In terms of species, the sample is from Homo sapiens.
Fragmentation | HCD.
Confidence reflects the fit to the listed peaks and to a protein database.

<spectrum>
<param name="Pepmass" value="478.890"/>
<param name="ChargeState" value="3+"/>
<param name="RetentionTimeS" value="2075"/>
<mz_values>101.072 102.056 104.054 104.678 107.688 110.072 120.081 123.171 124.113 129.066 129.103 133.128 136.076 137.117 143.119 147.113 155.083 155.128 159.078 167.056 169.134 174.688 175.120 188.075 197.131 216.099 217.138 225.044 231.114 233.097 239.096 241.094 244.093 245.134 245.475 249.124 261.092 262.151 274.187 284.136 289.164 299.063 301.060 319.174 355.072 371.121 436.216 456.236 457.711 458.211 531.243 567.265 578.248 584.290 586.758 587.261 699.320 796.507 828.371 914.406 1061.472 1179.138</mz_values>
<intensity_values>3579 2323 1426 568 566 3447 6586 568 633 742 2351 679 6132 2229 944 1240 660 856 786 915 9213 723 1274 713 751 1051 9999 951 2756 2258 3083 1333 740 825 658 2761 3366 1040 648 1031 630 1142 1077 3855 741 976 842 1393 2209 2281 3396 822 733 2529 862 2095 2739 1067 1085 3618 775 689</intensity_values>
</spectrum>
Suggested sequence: IMEFSQDQHGSR
How sure: 99%
Runners-up: -
Chemical formula: C59H91N19O21S
Explained intensity: 56%
Backbone bonds with an ion: 9 of 11
Species: Homo sapiens
Peak annotations: 175.120 (y1 +R); 262.151 (y2 +S); 319.174 (y3 +G); 456.236 (y4 +H); 584.290 (y5 +Q); 699.320 (y6 +D); 914.406 (y8 +SQ); 457.711 (y8 2+); 1061.472 (y9 +F); 531.243 (y9 2+); 245.134 (b2 +IM); 587.261 (b10 2+); 567.265 (y5-NH3); 284.136 (y5-NH3 2+); 586.758 (y10-H2O 2+); 578.248 (b10-H2O 2+); 217.138 (a2); 216.099 (SQ internal); 233.097 (ME-CO internal); 244.093 (QD internal); 261.092 (ME internal); 101.072 (imm Q); 102.056 (imm E); 104.054 (imm M); 110.072 (imm H); 120.081 (imm F); 458.211 (y8 2+ 13C)